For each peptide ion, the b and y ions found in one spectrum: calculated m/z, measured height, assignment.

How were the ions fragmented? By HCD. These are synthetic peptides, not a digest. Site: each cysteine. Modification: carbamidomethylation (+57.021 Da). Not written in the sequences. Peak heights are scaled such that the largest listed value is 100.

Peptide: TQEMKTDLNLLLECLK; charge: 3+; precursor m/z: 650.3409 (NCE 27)
147.11	6	y1
230.11	35	b2
260.20	3	y2
331.68	3	y5++
359.16	10	b3
388.22	7	y6++
417.69	1	b7++
420.23	12	y3
444.76	3	y7++
474.23	3	b8++
490.20	6	b4
531.25	29	b9++
549.27	33	y4
587.79	24	b10++
644.33	10	b11++
662.35	100	y5
719.34	2	b6
730.41	7	y12++
775.44	67	y6
795.93	8	y13++
834.37	6	b7
860.45	31	y14++
888.52	18	y7
924.48	1	y15++
947.45	10	b8
1002.57	7	y8
1061.49	21	b9
1115.65	2	y9
1174.58	10	b10
1287.66	1	b11
1331.72	2	y11

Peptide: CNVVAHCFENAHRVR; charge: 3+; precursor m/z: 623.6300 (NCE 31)
175.12	11	y1
275.08	47	b2
374.15	31	b3
376.72	6	y6++
473.22	2	b4
514.77	5	y8++
594.79	13	y9++
663.32	38	y10++
698.84	96	y11++
748.37	100	y12++
797.90	41	y13++
854.93	16	y14++

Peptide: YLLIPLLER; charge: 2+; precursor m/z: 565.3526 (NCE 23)
277.15	47	b2
314.19	6	y5++
370.74	1	y6++
390.24	56	b3
503.32	21	b4
627.38	100	y5
740.47	20	y6
853.55	41	y7
966.63	2	y8

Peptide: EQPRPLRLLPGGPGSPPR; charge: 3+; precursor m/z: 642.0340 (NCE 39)
175.12	54	y1
258.11	14	b2
272.17	8	y2
305.67	10	y6++
334.18	4	y7++
369.22	23	y3
411.22	22	y9++
439.25	28	b7++
456.26	6	y4
467.76	4	y10++
495.80	4	b8++
511.26	6	b4
513.28	15	y5
552.34	8	b9++
610.33	16	y6
629.37	4	b11++
657.89	30	b12++
658.89	9	y13++
667.35	18	y7
707.42	49	y14++
724.37	39	y8
734.92	19	b14++
778.44	30	b15++
821.43	100	y9
875.49	4	b17++
934.51	12	y10
1047.59	12	y11

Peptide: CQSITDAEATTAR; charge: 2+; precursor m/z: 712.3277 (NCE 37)
175.12	21	y1
289.10	48	b2
347.20	7	y3
376.13	39	b3
448.25	6	y4
519.29	32	y5
648.33	13	y6
719.37	79	y7
834.40	28	y8
935.44	100	y9
1048.53	40	y10
1135.56	93	y11

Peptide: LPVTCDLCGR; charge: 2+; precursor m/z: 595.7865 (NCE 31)
175.12	4	y1
211.14	26	b2
232.14	4	y2
310.21	8	b3
390.66	3	y6++
392.17	4	y3
411.26	4	b4
441.18	5	y7++
505.26	12	y4
539.24	96	y9++
620.28	13	y5
686.32	2	b6
780.31	29	y6
881.36	100	y7
980.43	47	y8
1077.48	17	y9

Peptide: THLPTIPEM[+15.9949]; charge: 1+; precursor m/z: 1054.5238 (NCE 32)
166.05	8	y1
239.11	49	b2
295.10	5	y2
352.20	100	b3
392.15	95	y3
505.23	8	y4
550.30	19	b5
663.38	32	b6
703.33	20	y6
816.42	5	y7